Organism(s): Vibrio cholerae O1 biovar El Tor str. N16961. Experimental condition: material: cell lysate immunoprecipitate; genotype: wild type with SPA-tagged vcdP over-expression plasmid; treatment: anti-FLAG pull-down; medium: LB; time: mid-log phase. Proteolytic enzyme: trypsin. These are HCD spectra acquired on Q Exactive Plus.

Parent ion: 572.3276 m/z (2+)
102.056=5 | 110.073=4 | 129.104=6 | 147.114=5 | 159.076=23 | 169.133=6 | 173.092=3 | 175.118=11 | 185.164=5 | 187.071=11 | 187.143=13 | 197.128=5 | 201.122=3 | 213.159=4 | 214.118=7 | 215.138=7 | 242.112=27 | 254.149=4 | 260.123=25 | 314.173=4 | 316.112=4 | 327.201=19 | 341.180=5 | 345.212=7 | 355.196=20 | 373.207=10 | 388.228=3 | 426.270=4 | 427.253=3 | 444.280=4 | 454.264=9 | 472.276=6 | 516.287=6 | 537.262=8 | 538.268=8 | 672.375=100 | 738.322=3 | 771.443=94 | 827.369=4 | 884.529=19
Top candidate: TGTIVVGQNVR
How sure: 0.99
Monoisotopic mass: 1142.6408 Da; Precursor error: -0.1 ppm; Intensity explained: 79%; Backbone bonds with an ion: 7 of 10; Source protein: Flagellar P-ring protein (flgI, Q9KQ14); Organism: Vibrio cholerae
Peak assignments:
102.056=5 [?] | 110.073=4 [?] | 129.104=6 [?] | 147.114=5 [?] | 159.076=23 [b2] | 169.133=6 [?] | 173.092=3 [?] | 175.118=11 [y1] | 185.164=5 [IV-CO internal] | 187.071=11 [?] | 187.143=13 [TI-CO internal] | 197.128=5 [TI-H2O internal] | 201.122=3 [?] | 213.159=4 [IV internal] | 214.118=7 [NV internal] | 215.138=7 [TI internal] | 242.112=27 [b3-H2O] | 254.149=4 [?] | 260.123=25 [b3] | 314.173=4 [?] | 316.112=4 [?] | 327.201=19 [?] | 341.180=5 [?] | 345.212=7 [a4] | 355.196=20 [b4-H2O] | 373.207=10 [b4] | 388.228=3 [y3] | 426.270=4 [?] | 427.253=3 [?] | 444.280=4 [a5] | 454.264=9 [b5-H2O] | 472.276=6 [b5] | 516.287=6 [y4] | 537.262=8 [?] | 538.268=8 [?] | 672.375=100 [y6] | 738.322=3 [?] | 771.443=94 [y7] | 827.369=4 [?] | 884.529=19 [y8]